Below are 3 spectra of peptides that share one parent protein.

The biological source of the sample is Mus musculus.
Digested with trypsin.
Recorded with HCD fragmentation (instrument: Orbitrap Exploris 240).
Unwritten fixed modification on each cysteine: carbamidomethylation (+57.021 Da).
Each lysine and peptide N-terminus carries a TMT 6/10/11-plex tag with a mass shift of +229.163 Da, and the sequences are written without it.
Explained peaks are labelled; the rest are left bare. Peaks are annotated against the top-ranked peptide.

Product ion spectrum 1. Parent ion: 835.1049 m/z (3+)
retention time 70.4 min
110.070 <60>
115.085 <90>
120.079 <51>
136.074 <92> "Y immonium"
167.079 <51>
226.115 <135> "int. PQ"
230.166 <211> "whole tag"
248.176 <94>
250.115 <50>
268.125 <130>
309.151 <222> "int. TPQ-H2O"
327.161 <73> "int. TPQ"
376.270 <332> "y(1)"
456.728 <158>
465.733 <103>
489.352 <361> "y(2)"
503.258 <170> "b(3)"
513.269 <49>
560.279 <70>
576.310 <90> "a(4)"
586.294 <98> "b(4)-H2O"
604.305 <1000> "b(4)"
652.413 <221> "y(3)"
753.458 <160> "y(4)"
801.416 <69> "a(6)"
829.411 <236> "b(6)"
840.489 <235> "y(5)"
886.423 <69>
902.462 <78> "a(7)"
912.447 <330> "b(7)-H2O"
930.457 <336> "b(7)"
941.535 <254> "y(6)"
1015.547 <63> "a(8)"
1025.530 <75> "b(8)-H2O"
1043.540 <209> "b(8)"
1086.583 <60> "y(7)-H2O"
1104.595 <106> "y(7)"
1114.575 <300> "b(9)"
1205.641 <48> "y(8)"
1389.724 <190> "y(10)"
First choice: GSETPQTIAPSTYTSTYLK
Confidence: almost certain, 99%

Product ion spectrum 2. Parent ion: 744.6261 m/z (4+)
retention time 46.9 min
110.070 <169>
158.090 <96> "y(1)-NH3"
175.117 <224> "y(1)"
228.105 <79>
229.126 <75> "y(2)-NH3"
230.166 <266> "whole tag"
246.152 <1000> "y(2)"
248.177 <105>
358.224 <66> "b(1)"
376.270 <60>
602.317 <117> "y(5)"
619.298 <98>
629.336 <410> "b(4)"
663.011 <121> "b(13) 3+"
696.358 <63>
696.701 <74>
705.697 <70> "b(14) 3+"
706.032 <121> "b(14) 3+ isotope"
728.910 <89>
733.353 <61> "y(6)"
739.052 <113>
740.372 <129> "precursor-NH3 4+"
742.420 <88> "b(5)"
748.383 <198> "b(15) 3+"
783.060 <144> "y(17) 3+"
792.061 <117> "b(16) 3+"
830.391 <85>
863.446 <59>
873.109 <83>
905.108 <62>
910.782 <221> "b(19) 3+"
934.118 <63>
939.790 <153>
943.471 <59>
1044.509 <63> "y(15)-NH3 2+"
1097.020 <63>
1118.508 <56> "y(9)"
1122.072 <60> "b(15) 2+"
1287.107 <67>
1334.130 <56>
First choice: QGVDLEQSRKEEEQQMLQDAR
Confidence: almost certain, 99%

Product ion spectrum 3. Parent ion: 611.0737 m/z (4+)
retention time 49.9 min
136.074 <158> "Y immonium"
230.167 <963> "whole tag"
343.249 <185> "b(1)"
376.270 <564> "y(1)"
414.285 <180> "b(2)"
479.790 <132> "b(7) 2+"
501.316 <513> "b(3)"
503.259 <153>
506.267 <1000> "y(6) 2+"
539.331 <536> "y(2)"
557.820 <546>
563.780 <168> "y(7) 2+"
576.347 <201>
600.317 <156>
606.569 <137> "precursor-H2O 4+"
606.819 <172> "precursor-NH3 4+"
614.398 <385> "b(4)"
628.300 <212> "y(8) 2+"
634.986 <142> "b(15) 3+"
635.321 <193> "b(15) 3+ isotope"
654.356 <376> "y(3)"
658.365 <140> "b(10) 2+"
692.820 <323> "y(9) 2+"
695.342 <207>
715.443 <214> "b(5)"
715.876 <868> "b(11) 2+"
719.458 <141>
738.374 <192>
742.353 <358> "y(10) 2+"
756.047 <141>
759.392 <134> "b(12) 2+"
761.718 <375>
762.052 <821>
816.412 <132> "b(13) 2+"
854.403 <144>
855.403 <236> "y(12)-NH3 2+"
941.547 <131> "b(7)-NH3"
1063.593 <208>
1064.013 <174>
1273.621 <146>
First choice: LASLTSRVEEDSNRDYK
Confidence: almost certain, 99%

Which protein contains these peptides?
Protein phosphatase 1 regulatory subunit 12B (Ppp1r12b, Q8BG95).

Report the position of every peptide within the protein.
QGVDLEQSRKEEEQQMLQDAR (180-200), GSETPQTIAPSTYTSTYLK (536-554), LASLTSRVEEDSNRDYK (861-877).

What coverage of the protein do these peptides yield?
6%, that is 57 of 976 residues.